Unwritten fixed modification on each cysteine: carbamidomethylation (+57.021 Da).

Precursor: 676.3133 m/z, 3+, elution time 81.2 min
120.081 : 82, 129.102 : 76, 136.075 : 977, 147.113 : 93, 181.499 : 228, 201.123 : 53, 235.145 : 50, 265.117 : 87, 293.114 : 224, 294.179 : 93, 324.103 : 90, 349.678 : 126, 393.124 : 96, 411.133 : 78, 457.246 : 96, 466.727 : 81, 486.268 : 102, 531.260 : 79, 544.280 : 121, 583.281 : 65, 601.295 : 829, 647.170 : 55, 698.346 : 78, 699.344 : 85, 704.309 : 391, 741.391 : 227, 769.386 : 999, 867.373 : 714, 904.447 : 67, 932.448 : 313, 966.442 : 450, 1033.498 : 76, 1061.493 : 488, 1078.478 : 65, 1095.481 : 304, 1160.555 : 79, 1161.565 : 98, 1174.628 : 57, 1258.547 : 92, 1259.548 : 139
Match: LRTDDPAYEVYCSYFK
How sure: very strong, 99%
Precursor mass error: +1.9 ppm | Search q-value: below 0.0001 | From protein: Uncharacterized protein (TGME49_268830, S8F0X4) | Position in protein: 440-455 | Organism: Toxoplasma gondii
Ion assignments:
147.11,y1
294.18,y2
457.25,y3
544.28,y4
704.31,y5
867.37,y6
966.44,y7
1095.48,y8
1258.55,y9
486.27,b4
601.30,b5
698.35,b6
349.68,b6^2
769.39,b7
932.45,b8
466.73,b8^2
1061.49,b9
1160.56,b10
129.10,y1-H2O
583.28,b5-H2O
741.39,a7
1033.50,a9
265.12,internal YE-CO
293.11,internal YE
324.10,internal YC
393.12,internal YCS-H2O
411.13,internal YCS
120.08,immonium F
136.08,immonium Y
1161.57,b10 M+1
1259.55,y9 M+1

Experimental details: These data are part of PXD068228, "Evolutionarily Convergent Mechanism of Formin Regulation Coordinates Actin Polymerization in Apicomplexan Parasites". The sample originates from Toxoplasma gondii ME49. The proteins had been digested by trypsin. The experiment used Orbitrap Eclipse as its mass spectrometer.